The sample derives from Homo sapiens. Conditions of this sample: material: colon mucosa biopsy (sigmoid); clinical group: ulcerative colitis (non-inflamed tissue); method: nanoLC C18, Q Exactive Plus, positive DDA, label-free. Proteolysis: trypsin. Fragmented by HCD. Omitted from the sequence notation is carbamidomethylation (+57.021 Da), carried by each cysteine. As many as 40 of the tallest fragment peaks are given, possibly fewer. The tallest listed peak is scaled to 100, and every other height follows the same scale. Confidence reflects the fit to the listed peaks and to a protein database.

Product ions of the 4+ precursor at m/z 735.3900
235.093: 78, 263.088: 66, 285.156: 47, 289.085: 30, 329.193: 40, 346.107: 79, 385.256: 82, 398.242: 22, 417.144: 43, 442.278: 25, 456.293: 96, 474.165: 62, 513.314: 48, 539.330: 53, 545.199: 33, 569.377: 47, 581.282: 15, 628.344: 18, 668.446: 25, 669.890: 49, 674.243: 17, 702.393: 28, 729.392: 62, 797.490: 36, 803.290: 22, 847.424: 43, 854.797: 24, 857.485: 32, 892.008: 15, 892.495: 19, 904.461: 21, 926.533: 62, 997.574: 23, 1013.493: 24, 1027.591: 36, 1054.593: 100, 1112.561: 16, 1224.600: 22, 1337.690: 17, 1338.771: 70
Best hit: MMITSQDVLHSWAVPTLGLKTDAIPGR selected as M+1
Certainty: probable
Other candidates: none
PTMs: none
Formula: C130H213N35O38S2
Matched intensity: 34%
Backbone bonds with an ion: 10 of 26
From protein: Cytochrome c oxidase subunit 2 (MT-CO2, P00403)
Location: 152-178
Species: Homo sapiens
Neutral mass: 2937.531 Da (M+1 peak)
Stretches of unproven order: T4-V14, P15-L17, G18-L19, P25-R27
Peak identities: a2 (235.093), b2 (263.088), y3 (329.193), y4 (442.278), y5 (513.314), y6 (628.344), y13++ (669.890), y7 (729.392), y24+++ (854.797), y8 (857.485), y25+++ (892.495), y10 (1027.591), y13 (1338.771)